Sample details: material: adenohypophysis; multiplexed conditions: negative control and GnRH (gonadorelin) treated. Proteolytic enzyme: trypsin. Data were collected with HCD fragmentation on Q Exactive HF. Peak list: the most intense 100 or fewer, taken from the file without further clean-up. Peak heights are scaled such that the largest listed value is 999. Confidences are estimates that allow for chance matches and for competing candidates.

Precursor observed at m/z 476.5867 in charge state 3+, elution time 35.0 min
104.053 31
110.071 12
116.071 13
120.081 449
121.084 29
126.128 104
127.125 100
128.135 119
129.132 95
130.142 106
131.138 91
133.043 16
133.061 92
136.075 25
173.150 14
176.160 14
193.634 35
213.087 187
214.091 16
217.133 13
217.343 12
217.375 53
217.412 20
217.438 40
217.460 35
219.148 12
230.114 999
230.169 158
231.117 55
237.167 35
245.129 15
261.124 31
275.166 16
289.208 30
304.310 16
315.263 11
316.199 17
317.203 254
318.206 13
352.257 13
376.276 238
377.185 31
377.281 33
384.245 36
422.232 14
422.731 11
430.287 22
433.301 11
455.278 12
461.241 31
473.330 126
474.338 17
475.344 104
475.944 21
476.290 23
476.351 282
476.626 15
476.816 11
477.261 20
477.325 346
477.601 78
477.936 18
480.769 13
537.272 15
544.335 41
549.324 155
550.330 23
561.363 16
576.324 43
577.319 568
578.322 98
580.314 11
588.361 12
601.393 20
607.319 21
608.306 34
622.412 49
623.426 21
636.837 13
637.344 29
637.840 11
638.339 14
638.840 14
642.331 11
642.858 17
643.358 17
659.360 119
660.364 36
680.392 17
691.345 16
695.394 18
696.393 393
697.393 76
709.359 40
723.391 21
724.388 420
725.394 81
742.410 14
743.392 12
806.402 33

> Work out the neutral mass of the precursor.
First m/z − 1.00728, then × 3: 1426.738 Da.

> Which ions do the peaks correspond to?
104.053	imm M
120.081	imm F
121.084	imm F isotope
126.128	tag reporter
127.125	tag reporter
128.135	tag reporter
129.132	tag reporter
130.142	tag reporter
131.138	tag reporter
133.043	imm C(cam)
230.169	tag ion
237.167	y2++
376.276	y1
377.281	y1 isotope
461.241	b2
473.330	y2
474.338	y2 isotope
580.314	a3
588.361	y3
608.306	b3
691.345	b4-H2O
709.359	b4

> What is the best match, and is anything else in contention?
(tmt)-AC(cam)FTMDPK(tmt) (confidence 0.99)

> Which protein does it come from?
Valine--tRNA ligase (Vars1, Q04462), residues 443 to 450 (not unique: other genes encoding it, 1).